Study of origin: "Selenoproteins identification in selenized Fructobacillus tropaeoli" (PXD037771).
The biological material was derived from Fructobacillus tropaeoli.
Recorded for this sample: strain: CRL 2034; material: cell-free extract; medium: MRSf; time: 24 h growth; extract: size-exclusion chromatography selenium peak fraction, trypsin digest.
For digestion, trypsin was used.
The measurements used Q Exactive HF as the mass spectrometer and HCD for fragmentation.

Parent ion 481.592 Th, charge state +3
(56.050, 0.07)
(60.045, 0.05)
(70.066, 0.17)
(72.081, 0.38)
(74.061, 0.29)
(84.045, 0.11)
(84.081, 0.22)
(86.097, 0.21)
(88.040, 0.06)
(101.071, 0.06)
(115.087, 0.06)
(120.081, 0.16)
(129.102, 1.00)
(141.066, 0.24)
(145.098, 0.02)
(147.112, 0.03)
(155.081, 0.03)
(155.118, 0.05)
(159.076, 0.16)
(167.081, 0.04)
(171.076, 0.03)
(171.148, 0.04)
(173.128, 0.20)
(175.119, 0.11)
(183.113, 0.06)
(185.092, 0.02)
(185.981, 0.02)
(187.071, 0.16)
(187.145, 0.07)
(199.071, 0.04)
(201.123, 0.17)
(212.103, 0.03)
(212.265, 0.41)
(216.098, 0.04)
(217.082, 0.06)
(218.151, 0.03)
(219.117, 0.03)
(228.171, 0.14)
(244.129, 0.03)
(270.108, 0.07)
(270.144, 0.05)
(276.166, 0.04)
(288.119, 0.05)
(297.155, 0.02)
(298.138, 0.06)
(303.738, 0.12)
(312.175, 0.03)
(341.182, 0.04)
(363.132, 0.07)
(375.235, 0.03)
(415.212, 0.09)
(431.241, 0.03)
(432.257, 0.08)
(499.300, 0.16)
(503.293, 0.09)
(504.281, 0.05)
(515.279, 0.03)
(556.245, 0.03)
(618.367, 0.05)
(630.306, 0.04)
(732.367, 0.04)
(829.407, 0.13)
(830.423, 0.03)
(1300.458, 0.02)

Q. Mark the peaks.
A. 72.081 imm. V, 74.061 imm. T, 84.081 imm. K-NH3, 70.066 imm. P, 187.071 b2, 159.076 a2, 829.407 y9, 175.119 y1, 503.293 y5, 415.212 y9++, 432.257 y4, 270.108 b3-H2O, 88.040 imm. D, 288.119 b3, 732.367 y8, 276.166 y2, 375.235 y3, 212.103 PGG internal

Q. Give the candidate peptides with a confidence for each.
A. ADTVVKPGGDAGVTR
Assignment confidence: very strong

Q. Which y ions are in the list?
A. y1, y2, y3, y4, y5, y8 and y9.

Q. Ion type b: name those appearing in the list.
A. b2 and b3.